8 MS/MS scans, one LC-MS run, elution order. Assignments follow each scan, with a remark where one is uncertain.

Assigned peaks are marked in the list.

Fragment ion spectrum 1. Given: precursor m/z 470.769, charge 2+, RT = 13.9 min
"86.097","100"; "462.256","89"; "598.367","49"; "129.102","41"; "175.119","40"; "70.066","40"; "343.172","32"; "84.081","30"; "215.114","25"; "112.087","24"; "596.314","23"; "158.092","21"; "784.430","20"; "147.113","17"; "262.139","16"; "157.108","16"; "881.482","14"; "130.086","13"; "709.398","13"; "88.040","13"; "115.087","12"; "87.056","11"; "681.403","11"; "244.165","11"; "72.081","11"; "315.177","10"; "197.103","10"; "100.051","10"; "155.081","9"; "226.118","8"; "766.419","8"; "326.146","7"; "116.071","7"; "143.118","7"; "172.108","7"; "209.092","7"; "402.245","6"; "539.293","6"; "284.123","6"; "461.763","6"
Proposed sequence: none found

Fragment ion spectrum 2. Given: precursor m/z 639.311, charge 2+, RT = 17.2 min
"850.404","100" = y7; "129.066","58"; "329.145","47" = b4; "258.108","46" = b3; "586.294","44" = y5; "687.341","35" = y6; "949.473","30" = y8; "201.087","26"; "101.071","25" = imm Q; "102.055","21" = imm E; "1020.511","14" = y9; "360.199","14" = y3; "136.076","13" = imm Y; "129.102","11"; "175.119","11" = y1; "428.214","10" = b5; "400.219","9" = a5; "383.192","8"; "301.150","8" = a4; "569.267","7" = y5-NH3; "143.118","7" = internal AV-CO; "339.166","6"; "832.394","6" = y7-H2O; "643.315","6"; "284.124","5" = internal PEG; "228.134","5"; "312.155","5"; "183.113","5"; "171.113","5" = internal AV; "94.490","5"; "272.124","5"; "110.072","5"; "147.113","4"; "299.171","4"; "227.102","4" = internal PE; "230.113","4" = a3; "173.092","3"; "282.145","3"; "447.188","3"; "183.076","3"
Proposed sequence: AADAVYTPEGQR (moderate, 75%)

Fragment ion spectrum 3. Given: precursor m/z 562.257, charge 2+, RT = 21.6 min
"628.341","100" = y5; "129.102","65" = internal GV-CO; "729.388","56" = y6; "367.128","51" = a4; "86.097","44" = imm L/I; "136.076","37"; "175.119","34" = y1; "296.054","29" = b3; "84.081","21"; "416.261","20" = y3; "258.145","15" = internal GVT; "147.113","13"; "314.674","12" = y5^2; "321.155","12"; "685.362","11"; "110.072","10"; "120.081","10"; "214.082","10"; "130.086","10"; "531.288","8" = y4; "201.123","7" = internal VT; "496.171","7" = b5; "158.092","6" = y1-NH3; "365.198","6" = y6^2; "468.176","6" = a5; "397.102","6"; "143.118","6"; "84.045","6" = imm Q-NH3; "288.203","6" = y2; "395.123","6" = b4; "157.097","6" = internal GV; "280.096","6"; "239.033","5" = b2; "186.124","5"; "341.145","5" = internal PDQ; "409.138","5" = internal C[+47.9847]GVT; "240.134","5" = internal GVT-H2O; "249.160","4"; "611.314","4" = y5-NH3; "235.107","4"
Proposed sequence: SC[+47.9847]GVTPDQIR (high, 90%)
Explained intensity: 76%
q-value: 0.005
Protein: O-acetylhomoserine/O-acetylserine sulfhydrylase (Cthe_1842, A3DGI4)
Stretches of unproven order: S1-C2

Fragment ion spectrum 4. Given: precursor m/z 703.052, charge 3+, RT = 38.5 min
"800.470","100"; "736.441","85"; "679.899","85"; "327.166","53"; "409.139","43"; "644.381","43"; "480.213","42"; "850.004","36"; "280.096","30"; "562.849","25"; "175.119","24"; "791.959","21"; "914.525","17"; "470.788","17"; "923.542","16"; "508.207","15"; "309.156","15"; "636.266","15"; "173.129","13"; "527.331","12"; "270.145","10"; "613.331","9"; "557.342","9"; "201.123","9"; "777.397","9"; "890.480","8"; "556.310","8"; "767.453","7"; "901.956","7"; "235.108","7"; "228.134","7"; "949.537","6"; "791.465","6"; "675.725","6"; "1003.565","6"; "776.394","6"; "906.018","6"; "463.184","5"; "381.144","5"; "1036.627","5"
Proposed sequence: no confident match

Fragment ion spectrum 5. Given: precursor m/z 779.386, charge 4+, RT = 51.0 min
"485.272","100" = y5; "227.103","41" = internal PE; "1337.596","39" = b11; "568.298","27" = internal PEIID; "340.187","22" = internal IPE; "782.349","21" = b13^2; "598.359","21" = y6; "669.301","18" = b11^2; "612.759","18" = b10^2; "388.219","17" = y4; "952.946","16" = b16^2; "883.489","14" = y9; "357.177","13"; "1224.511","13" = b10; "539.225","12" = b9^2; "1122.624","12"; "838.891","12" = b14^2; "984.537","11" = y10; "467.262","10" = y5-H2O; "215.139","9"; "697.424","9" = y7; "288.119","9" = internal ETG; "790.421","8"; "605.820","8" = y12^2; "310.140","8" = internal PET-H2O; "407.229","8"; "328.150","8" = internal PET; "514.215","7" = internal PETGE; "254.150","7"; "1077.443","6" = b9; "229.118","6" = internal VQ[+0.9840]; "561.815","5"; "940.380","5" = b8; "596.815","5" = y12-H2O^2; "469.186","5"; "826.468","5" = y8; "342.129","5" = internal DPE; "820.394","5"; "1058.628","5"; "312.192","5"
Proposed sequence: C[+57.0215]GLHVQ[+0.9840]EDHFIPEIIDPETGEVLPPGSK (low, 50%)

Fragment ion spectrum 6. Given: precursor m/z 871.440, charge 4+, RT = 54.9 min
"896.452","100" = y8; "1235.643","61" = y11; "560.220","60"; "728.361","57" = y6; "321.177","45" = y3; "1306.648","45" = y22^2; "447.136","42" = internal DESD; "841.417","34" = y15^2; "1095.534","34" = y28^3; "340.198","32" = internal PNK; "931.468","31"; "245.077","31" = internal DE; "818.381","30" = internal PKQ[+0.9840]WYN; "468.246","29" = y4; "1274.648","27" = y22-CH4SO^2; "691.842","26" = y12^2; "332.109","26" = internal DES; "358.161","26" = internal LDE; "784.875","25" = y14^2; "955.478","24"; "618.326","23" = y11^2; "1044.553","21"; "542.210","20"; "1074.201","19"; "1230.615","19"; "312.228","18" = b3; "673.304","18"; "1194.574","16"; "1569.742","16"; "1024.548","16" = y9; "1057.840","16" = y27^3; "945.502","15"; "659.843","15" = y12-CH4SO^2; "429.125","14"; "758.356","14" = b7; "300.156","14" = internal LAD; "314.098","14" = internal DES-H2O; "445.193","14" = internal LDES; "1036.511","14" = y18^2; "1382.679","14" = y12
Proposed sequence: VVLDESDIPKQ[+0.9840]WYNILADM[+15.9949]PNKPAPYFSSK (low, 40%) / VVLDESDIPKQWYNILADM[+15.9949]PNKPAPYFSSK picked at isotope +1 (very low, 20%) / VVLDESDIPKQWYN[+0.9840]ILADM[+15.9949]PNKPAPYFSSK (very low, 20%)
Protein: Tryptophan synthase beta chain (trpB, A3DER4)

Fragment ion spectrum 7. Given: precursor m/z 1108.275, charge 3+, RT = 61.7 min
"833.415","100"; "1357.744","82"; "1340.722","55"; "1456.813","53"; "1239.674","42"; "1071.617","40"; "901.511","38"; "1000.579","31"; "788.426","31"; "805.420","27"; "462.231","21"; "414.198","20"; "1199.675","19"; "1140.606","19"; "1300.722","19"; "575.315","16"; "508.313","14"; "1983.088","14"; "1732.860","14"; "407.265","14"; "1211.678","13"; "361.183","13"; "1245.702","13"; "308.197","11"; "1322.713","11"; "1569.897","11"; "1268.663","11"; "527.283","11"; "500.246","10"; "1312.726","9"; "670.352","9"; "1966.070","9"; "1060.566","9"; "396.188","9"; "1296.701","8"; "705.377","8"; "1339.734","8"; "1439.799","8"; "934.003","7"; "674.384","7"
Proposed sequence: unknown

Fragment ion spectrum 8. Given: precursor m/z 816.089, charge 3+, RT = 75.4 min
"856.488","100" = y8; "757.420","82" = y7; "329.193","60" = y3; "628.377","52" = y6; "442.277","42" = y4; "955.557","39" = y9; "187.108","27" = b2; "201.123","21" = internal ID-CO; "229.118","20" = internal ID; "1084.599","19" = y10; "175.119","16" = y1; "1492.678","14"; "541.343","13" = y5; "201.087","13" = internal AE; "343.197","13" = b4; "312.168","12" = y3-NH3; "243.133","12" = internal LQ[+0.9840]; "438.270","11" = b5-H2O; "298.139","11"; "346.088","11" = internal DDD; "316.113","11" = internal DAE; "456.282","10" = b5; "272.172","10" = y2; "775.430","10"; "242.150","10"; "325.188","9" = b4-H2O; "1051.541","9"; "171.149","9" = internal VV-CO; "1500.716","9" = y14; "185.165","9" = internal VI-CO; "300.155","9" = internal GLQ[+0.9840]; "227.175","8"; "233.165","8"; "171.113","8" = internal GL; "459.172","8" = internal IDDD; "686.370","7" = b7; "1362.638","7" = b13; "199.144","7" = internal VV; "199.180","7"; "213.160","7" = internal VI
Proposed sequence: SVVGLQ[+0.9840]TFIDDDAEVVESVIGPR (moderate, 65%) / SVVGLQTFIDDDAEVVESVIGPR picked at isotope +1 (very low, 30%)
Deamidation and a 13C precursor both add about 1 Da.
Protein: Putative glucose-1-phosphate adenylyltransferase (COPRO5265_1136, B5Y9J8)

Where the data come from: Experimental condition: organism: SEM1b microbial consortium (Ruminiclostridium thermocellum, Coprothermobacter proteolyticus, Methanothermobacter thermautotrophicus and others); material: cells from culture; medium: spruce cellulose medium; time: 23 h. Digestion: trypsin. MS/MS on Q Exactive, fragmentation by HCD.